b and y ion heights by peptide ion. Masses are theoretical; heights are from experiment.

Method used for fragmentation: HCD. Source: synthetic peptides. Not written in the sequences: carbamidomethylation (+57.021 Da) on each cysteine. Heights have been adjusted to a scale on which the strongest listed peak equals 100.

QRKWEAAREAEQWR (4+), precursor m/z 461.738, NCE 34
175.12(30)[y(1)] 285.17(7)[b(2)] 300.17(4)[b(4)++] 361.20(16)[y(2)] 364.70(3)[b(5)++]
413.26(15)[b(3)] 435.73(1)[b(7)++] 452.57(3)[b(11)+++] 487.74(4)[y(7)++] 489.26(19)[y(3)]
495.25(2)[b(12)+++] 520.60(2)[y(12)+++] 523.26(22)[y(8)++] 557.28(2)[b(13)+++] 558.78(100)[y(9)++]
572.63(8)[y(13)+++] 578.30(1)[b(9)++] 599.34(3)[b(4)] 613.82(7)[b(10)++] 618.30(7)[y(4)]
623.30(72)[y(10)++] 678.34(8)[b(11)++] 689.34(7)[y(5)] 716.34(12)[y(11)++] 742.37(3)[b(12)++]
818.38(4)[y(6)]

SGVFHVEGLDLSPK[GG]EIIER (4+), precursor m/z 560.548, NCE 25
145.06(9)[b(2)] 175.12(4)[y(1)] 209.13(1)[y(3)++] 244.13(5)[b(3)] 265.67(1)[y(4)++]
304.16(6)[y(2)] 378.69(2)[b(7)++] 417.25(14)[y(3)] 451.26(2)[y(6)++] 463.74(1)[b(9)++]
499.79(100)[y(7)++] 521.25(14)[b(10)++] 528.26(5)[b(5)] 530.33(12)[y(4)] 543.30(32)[y(8)++]
570.62(1)[b(15)+++] 577.80(6)[b(11)++] 599.84(9)[y(9)++] 617.00(5)[y(15)+++] 621.31(7)[b(12)++]
627.32(3)[b(6)] 657.36(11)[y(10)++] 659.37(16)[y(5)] 666.02(31)[y(16)+++] 669.84(2)[b(13)++]
699.04(23)[y(17)+++] 718.05(23)[y(18)+++] 742.41(6)[y(12)++] 756.37(4)[b(7)] 790.91(2)[b(14)++]
806.93(3)[y(13)++] 813.39(8)[b(8)] 855.43(4)[b(15)++] 856.46(5)[y(14)++] 901.51(3)[y(6)]
911.97(1)[b(16)++] 926.47(4)[b(9)] 998.56(10)[y(7)] 1041.50(14)[b(10)] 1085.59(2)[y(8)]
1154.58(5)[b(11)] 1241.62(2)[b(12)]

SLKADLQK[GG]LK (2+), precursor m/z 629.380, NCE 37
147.11(28)[y(1)] 201.12(16)[b(2)] 260.20(12)[y(2)] 372.24(3)[y(5)++] 400.26(20)[b(4)]
502.33(42)[y(3)] 515.28(11)[b(5)] 529.32(38)[y(8)++] 628.37(4)[b(6)] 630.39(14)[y(4)]
743.48(34)[y(5)] 756.43(8)[b(7)] 858.50(44)[y(6)] 929.54(100)[y(7)] 1057.64(32)[y(8)]

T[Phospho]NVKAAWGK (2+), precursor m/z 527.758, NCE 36
147.11(49)[y(1)] 204.13(81)[y(2)] 262.12(2)[b(4)++] 330.70(6)[y(6)++] 380.23(10)[y(7)++]
390.21(55)[y(3)] 437.25(9)[y(8)++] 461.25(38)[y(4)] 532.29(100)[y(5)] 660.38(95)[y(6)]
759.45(28)[y(7)] 873.49(11)[y(8)]

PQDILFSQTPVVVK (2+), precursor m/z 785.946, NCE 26
147.11(12)[y(1)] 226.12(44)[b(2)] 246.18(21)[y(2)] 341.15(67)[b(3)] 345.25(12)[y(3)]
454.23(67)[b(4)] 541.37(33)[y(5)] 567.31(42)[b(5)] 642.42(19)[y(6)] 714.38(26)[b(6)]
737.42(5)[y(13)++] 770.48(14)[y(7)] 801.41(5)[b(7)] 857.51(65)[y(8)] 929.47(7)[b(8)]
1004.58(100)[y(9)] 1030.52(14)[b(9)] 1117.66(72)[y(10)] 1226.64(9)[b(11)] 1230.75(16)[y(11)]
1325.71(7)[b(12)] 1345.77(44)[y(12)] 1424.78(2)[b(13)] 1473.83(2)[y(13)]